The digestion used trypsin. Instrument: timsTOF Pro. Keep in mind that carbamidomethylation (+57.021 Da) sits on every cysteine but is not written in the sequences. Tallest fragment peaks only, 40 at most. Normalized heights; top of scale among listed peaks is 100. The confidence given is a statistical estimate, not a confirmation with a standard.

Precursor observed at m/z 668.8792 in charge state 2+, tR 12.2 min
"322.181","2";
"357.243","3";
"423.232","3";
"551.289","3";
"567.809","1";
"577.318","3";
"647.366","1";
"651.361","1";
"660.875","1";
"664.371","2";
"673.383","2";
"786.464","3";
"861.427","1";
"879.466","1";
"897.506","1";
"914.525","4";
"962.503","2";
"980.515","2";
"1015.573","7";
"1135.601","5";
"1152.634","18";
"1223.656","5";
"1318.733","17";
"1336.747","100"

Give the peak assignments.
357.243,y3 +PLK
673.383,y6 +SQT
786.464,y7 +I
914.525,y8 +Q
1015.573,y9 +T
1152.634,y10 +H
1223.656,y11 +A
322.181,b3 +LAH
423.232,b4 +T
551.289,b5 +Q
664.371,b6 +I
879.466,b8 +SQ
980.515,b9 +T
897.506,y8-NH3
1135.601,y10-NH3
567.809,y10-H2O(2+)
962.503,b9-H2O
1336.747,precursor

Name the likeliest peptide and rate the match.
- LAHTQISQTPLK 0.99